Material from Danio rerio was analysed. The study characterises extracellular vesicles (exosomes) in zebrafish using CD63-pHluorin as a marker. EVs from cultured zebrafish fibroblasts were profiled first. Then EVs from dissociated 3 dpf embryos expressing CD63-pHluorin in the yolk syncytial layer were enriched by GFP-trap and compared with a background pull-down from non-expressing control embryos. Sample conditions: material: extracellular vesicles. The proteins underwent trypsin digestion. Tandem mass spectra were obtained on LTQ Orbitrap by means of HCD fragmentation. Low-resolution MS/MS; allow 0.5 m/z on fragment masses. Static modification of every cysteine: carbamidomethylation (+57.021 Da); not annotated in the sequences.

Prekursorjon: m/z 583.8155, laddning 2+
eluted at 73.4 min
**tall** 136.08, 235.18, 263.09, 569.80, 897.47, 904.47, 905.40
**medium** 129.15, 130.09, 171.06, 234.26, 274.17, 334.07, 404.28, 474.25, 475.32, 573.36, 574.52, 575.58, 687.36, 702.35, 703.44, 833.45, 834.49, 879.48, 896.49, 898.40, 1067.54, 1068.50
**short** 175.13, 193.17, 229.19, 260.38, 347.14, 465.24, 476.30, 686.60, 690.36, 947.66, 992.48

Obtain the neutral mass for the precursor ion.
1165.616 Da, where the mass equals 2 times (m/z − 1.00728).

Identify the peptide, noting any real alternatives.
VYAMNIAGLSK - 99%

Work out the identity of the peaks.
y2 (234.26); y3 (347.14); y4 (404.28); y5 (475.32); y7 (702.35); y8 (833.45); y9 (904.47); y10 (1067.54); b2 (263.09); b3 (334.07); b4 (465.24); y1-H2O (129.15); y5-H2O^2 (229.19); a2 (235.18); a10 (992.48); immonium Y (136.08); y5+i (476.30); y7+i (703.44); y8+i (834.49); y9+i (905.40)

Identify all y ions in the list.
y2, y3, y4, y5, y7, y8, y9 and y10.

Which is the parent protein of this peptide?
Titin isoform X1 (ttn.2, A0AC58GHF7), residues 27610 to 27620.